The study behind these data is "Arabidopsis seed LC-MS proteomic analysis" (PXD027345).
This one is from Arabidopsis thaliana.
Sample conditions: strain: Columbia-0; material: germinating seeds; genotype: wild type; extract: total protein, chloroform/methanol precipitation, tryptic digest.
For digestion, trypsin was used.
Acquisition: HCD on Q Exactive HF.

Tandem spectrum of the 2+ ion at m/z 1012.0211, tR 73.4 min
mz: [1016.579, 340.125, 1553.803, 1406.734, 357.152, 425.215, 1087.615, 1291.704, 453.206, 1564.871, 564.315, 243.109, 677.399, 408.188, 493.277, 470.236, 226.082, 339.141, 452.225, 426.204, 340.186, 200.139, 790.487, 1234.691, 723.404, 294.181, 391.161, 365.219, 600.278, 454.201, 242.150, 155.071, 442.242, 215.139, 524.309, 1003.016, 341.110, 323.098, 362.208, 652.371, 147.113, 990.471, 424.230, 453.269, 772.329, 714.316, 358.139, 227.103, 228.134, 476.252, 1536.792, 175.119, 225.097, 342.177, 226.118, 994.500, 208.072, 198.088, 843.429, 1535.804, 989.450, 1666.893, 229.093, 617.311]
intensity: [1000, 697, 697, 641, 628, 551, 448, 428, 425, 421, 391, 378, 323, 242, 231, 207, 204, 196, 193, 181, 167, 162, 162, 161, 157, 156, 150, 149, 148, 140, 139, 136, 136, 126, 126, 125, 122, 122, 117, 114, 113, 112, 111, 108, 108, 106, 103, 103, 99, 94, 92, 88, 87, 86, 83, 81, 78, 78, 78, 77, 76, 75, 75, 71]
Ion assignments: 147.113: y1 | 294.181: y2 | 365.219: y3 | 493.277: y4 | 564.315: y5 | 677.399: y6 | 790.487: y7 | 1016.579: y9 | 1087.615: y10 | 1234.691: y11 | 1291.704: y12 | 1406.734: y13 | 1553.803: y14 | 1666.893: y15 | 243.109: b2 | 357.152: b3 | 470.236: b4 | 617.311: b5 | 476.252: y4-NH3 | 1535.804: y14-H2O | 225.097: b2-H2O | 226.082: b2-NH3 | 339.141: b3-H2O | 340.125: b3-NH3 | 452.225: b4-H2O | 453.206: b4-NH3 | 600.278: b5-NH3 | 714.316: b6-H2O | 772.329: b7-NH3 | 989.450: b9-H2O | 442.242: a4 | 1003.016: precursor-H2O^2 | 200.139: NI-CO internal | 227.103: PE internal | 228.134: NI internal | 229.093: NN internal | 340.186: PEI internal | 342.177: NNI internal | 391.161: N(deam)GFA internal | 453.269: PEIL internal | 524.309: PEILA internal | 652.371: PEILAQ internal
Peptide call: QNNIFN(deam)GFAPEILAQAFK (firm)
PTMs: deamidation on N6; Calculated monoisotopic mass: 2022.0211 Da; Error: +3.2 ppm; Bonds covered: 15 of 17; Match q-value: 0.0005; Source protein: 12S seed storage protein CRB (CRB, P15456); Position in protein: 205-222; Neutral mass: 2022.028 Da; Order taken from the database: Q1-N2, P10-E11